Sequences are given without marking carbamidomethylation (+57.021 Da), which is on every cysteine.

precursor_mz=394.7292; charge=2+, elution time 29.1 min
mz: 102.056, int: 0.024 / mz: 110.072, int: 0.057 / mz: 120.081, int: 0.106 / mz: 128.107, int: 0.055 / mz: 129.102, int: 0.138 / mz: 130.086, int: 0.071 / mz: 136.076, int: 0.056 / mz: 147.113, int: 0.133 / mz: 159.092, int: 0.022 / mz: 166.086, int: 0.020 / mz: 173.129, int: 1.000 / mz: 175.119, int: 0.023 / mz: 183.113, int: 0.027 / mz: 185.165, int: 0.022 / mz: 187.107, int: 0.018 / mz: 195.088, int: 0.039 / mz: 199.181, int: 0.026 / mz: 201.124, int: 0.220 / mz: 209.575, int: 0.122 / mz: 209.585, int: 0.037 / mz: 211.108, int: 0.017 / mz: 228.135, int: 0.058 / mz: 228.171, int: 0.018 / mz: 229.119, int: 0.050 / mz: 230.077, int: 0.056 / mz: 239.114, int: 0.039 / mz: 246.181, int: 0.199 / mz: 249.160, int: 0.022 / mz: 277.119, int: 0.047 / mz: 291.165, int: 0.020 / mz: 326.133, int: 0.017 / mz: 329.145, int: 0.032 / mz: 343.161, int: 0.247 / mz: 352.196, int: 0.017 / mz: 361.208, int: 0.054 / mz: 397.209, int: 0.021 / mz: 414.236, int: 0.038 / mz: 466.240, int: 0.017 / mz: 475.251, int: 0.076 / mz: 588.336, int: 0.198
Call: SLLNDVK - very strong
Formula: C34H61N9O12
Mass error: -0.2 ppm
Cleavages seen: 5 of 6
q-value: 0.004
Residues the ladder does not order: S1-L2
Fragment annotation: 129.102 = y_1-H2O, 130.086 = y_1-NH3, 147.113 = y_1, 173.129 = a_2, 183.113 = b_2-H2O, 201.124 = b_2, 228.135 = LN internal, 228.171 = y_2-H2O, 230.077 = ND internal, 246.181 = y_2, 329.145 = NDV internal, 343.161 = LND internal, 361.208 = y_3, 475.251 = y_4, 588.336 = y_5

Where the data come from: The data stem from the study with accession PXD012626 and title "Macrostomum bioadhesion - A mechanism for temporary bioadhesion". The sample material stems from Macrostomum lignano. Conditions of this sample: strain: DV1. Protease used: trypsin. Run on Q Exactive, fragmented with HCD.